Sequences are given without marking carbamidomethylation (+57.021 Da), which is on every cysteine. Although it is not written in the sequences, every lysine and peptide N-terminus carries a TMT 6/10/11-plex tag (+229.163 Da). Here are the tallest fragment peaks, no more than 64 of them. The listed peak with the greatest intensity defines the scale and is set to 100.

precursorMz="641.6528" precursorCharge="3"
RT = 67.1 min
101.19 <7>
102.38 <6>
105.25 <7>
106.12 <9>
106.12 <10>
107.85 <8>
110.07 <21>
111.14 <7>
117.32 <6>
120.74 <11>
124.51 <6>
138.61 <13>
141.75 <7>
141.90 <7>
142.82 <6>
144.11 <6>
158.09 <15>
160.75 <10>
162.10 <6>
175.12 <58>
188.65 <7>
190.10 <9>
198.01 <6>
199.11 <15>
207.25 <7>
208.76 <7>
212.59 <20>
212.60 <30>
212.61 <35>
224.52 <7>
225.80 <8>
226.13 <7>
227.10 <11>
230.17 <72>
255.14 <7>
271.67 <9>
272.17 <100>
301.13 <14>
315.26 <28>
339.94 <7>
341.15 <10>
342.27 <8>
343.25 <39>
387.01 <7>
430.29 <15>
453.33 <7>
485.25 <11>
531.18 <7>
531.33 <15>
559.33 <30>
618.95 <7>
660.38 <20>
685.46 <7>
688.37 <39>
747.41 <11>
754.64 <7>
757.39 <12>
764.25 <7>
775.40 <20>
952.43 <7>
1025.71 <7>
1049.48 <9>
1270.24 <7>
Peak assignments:
imm H	110.07
y1-NH3	158.09
y1	175.12
whole tag	230.17
a1	315.26
int PEN	341.15
b1	343.25
b2	430.29
y3	485.25
a3	531.33
b3	559.33
a4	660.38
b4	688.37
a5	747.41
b5-H2O	757.39
b5	775.40
y7	952.43
y8	1049.48
Possible identities:
1) LSEESVPENSHYFR - almost certain, 99%
Mods: only the fixed ones; Elemental formula: C82[13C]4H128N21[15N]O28; Explained intensity: 46%; Bond coverage: 9 of 13; Neutral mass: 1921.937 Da; Order taken from the database: E8-H11, Y12-F13

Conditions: Biological source: Drosophila melanogaster. Conditions of this sample: material: whole embryos; time: 3-5 h after egg laying (post-MZT); extract: iPOND streptavidin pull-down of EdU-labelled nascent chromatin; multiplexed conditions: EdU pulse and thymidine chase replicates. Digestion was done with trypsin. Ion dissociation was performed by HCD.